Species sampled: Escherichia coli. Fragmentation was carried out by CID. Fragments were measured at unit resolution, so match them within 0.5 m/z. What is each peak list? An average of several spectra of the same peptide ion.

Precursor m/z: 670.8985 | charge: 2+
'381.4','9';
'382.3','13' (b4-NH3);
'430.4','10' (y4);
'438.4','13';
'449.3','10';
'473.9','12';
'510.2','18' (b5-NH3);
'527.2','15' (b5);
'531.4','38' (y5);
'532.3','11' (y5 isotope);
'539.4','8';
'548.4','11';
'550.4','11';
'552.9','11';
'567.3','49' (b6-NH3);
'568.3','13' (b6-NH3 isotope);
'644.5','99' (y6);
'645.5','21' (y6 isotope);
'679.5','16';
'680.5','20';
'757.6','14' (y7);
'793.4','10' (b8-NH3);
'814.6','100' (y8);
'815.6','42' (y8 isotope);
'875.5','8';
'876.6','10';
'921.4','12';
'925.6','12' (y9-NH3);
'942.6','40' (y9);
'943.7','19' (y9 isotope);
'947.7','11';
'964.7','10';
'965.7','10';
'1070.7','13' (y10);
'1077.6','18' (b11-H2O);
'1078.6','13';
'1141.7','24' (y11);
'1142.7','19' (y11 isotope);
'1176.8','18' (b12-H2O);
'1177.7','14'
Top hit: QAAQQGIITAIVK
Confidence in the match: 99%
Modifications: none; Calculated mass: 1339.7823 Da; Intensity explained: 75%; Backbone bonds with an ion: 8 of 12; Protein's organism: Escherichia coli; Residues the ladder does not order: Q1-A2, A10-K13